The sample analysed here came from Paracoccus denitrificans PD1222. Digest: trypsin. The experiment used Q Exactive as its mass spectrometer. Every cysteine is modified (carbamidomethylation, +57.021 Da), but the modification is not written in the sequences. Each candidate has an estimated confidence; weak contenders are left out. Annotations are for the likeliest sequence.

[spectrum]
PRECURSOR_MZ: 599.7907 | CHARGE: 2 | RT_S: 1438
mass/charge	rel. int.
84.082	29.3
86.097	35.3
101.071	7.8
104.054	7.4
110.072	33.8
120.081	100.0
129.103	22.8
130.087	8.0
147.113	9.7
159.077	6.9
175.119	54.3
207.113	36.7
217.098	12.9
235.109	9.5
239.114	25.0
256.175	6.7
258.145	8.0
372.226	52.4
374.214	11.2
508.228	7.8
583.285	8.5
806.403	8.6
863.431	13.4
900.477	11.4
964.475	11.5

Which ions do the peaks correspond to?
147.11: y1
372.23: y3
806.40: y7
863.43: y8
964.48: y9
235.11: b2
129.10: y1-H2O
130.09: y1-NH3
258.15: y2-NH3
900.48: y9-CH4SO
217.10: b2-H2O
207.11: a2
159.08: int. TG
84.08: imm. K-NH3
86.10: imm. L/I
101.07: imm. Q
104.05: imm. M
120.08: imm. F

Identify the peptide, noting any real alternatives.
#1 FSTGSSIM(ox)PQK, 99%

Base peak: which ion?
The peak at m/z 120.081 is assigned to imm. F, which represents the immonium ion of phenylalanine.

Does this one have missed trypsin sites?
Missed sites: 0.

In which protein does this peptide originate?
Argininosuccinate lyase (argH, A1B3M0), residues 280 to 290.

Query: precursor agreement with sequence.
Referenced to the computed m/z of 599.7923, the error is -2.6 ppm.